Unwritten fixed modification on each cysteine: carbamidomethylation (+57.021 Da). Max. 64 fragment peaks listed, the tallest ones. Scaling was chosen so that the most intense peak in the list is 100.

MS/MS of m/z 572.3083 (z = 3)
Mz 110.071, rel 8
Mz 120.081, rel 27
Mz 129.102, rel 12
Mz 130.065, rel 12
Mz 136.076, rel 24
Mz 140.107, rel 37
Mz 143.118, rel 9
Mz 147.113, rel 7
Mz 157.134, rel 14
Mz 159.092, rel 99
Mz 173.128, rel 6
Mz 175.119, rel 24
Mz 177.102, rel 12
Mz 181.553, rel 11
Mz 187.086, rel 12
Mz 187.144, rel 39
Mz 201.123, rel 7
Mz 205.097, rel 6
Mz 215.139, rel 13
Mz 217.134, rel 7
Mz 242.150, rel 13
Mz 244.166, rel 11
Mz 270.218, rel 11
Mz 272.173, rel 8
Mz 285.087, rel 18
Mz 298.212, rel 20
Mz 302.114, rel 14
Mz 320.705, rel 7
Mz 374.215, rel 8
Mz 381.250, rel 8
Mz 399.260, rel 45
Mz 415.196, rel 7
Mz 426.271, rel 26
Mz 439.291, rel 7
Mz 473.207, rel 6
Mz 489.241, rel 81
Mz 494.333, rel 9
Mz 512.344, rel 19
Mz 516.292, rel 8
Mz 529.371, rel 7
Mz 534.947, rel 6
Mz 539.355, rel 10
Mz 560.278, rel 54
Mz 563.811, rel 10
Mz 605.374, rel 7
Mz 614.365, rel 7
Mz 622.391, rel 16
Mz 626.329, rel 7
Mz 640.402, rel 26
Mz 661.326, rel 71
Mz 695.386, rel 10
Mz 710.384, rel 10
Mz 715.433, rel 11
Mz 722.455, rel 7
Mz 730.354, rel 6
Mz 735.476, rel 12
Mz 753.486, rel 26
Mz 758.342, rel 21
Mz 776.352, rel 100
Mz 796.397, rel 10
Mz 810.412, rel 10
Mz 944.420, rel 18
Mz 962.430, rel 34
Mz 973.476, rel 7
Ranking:
* TIK(+56.03)LQIWDTAGQER, very likely
Monoisotopic mass: 1713.9050 Da | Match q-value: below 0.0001 | Neutral mass: 1713.903 Da
Peak labels:
Mz 110.071, rel 8, annotation n/a
Mz 120.081, rel 27, annotation n/a
Mz 129.102, rel 12, annotation n/a
Mz 130.065, rel 12, annotation n/a
Mz 136.076, rel 24, annotation n/a
Mz 140.107, rel 37, annotation n/a
Mz 143.118, rel 9, annotation n/a
Mz 147.113, rel 7, annotation n/a
Mz 157.134, rel 14, annotation n/a
Mz 159.092, rel 99, annotation immonium W
Mz 173.128, rel 6, annotation n/a
Mz 175.119, rel 24, annotation y1
Mz 177.102, rel 12, annotation n/a
Mz 181.553, rel 11, annotation n/a
Mz 187.086, rel 12, annotation n/a
Mz 187.144, rel 39, annotation a2
Mz 201.123, rel 7, annotation n/a
Mz 205.097, rel 6, annotation n/a
Mz 215.139, rel 13, annotation b2
Mz 217.134, rel 7, annotation n/a
Mz 242.150, rel 13, annotation int(LQ)
Mz 244.166, rel 11, annotation n/a
Mz 270.218, rel 11, annotation int(IK(+56.03)-CO)
Mz 272.173, rel 8, annotation n/a
Mz 285.087, rel 18, annotation n/a
Mz 298.212, rel 20, annotation int(IK(+56.03))
Mz 302.114, rel 14, annotation int(WD)
Mz 320.705, rel 7, annotation b5^2+
Mz 374.215, rel 8, annotation n/a
Mz 381.250, rel 8, annotation b3-H2O
Mz 399.260, rel 45, annotation b3
Mz 415.196, rel 7, annotation y3-NH3
Mz 426.271, rel 26, annotation int(K(+56.03)LQ)
Mz 439.291, rel 7, annotation n/a
Mz 473.207, rel 6, annotation y8-NH3^2+
Mz 489.241, rel 81, annotation y4
Mz 494.333, rel 9, annotation b4-H2O
Mz 512.344, rel 19, annotation b4
Mz 516.292, rel 8, annotation n/a
Mz 529.371, rel 7, annotation n/a
Mz 534.947, rel 6, annotation n/a
Mz 539.355, rel 10, annotation int(IK(+56.03)LQ)
Mz 560.278, rel 54, annotation y5
Mz 563.811, rel 10, annotation n/a
Mz 605.374, rel 7, annotation n/a
Mz 614.365, rel 7, annotation n/a
Mz 622.391, rel 16, annotation b5-H2O
Mz 626.329, rel 7, annotation n/a
Mz 640.402, rel 26, annotation b5
Mz 661.326, rel 71, annotation y6
Mz 695.386, rel 10, annotation n/a
Mz 710.384, rel 10, annotation n/a
Mz 715.433, rel 11, annotation n/a
Mz 722.455, rel 7, annotation n/a
Mz 730.354, rel 6, annotation n/a
Mz 735.476, rel 12, annotation b6-H2O
Mz 753.486, rel 26, annotation b6
Mz 758.342, rel 21, annotation y7-H2O
Mz 776.352, rel 100, annotation y7
Mz 796.397, rel 10, annotation n/a
Mz 810.412, rel 10, annotation n/a
Mz 944.420, rel 18, annotation y8-H2O
Mz 962.430, rel 34, annotation y8
Mz 973.476, rel 7, annotation n/a

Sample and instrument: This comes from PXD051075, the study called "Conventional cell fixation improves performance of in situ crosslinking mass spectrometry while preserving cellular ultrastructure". Species in the dataset: Escherichia coli and Homo sapiens. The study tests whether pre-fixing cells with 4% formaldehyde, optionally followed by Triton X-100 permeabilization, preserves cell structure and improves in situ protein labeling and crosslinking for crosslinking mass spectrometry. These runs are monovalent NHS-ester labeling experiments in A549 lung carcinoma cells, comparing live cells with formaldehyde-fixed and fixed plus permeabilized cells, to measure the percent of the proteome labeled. Sample details: strain: A549; material: cells; treatment: no fixation; dose: 1 mM labeling reagent; time: 30 min labeling; medium: Ham's F-12K with 10% FBS. Protein cleavage by trypsin. Note that the data were acquired on Orbitrap Eclipse with HCD fragmentation.